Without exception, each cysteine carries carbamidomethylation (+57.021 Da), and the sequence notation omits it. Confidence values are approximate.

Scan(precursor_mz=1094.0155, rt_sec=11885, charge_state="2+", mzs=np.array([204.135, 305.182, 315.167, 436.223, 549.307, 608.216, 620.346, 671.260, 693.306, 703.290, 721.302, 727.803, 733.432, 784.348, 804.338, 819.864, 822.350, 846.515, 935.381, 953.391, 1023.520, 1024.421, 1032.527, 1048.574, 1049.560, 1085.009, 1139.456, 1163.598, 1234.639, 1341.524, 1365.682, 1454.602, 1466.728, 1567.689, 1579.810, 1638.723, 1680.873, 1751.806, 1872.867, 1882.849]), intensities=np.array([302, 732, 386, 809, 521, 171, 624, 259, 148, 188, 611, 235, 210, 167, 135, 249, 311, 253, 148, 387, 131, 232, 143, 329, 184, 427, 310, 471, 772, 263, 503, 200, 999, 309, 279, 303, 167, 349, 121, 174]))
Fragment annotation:
204.135,y2
305.182,y3
1872.867,y17
315.167,b3
1882.849,b17
1085.009,precursor-H2O(2+)
Sequence: KADCTITM[Oxidation]ADSDLLALM[Oxidation]TGK [uncertain]
Measured neutral mass: 2186.016 Da

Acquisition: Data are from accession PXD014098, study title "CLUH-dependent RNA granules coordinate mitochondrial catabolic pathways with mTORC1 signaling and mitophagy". The sample is from Mus musculus. Sample details: material: primary hepatocytes; genotype: liver-specific Cluh knockout. The proteins had been digested by trypsin. Acquired on Q Exactive with HCD.